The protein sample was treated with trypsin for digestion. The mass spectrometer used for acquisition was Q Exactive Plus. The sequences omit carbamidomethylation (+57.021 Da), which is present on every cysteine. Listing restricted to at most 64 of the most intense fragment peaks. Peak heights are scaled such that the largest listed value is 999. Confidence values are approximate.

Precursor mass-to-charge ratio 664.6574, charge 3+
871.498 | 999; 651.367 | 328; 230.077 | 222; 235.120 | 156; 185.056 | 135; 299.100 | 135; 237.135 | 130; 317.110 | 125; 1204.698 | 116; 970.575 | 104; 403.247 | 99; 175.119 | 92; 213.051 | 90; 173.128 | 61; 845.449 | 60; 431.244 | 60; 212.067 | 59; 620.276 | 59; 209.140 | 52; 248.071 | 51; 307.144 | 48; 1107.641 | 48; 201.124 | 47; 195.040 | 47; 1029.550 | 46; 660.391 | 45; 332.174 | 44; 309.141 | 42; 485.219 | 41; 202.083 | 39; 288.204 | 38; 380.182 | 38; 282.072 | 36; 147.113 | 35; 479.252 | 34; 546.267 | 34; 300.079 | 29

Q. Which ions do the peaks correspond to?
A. 173.13 VT-CO internal | 175.12 y1 | 201.12 VT internal | 202.08 a2 | 209.14 HV-CO internal | 212.07 b2-H2O | 213.05 b2-NH3 | 230.08 b2 | 235.12 PH internal | 237.14 HV internal | 248.07 SC internal | 299.10 b3-H2O | 300.08 b3-NH3 | 317.11 b3 | 332.17 PPH internal | 431.24 PPHV internal | 651.37 y12^2 | 660.39 y6 | 871.50 y8 | 970.58 y9 | 1107.64 y10 | 1204.70 y11

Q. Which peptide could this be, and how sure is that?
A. DNSCVDPPHVPNATIVTR
Certainty: confident, 99%

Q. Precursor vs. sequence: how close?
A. We calculate m/z 664.6583, so the error is -1.4 ppm.

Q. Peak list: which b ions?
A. b2 and b3.

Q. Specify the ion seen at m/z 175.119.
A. m/z 175.119, ion y1, the last residue (R), charge 1+.

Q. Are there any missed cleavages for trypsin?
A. There are none.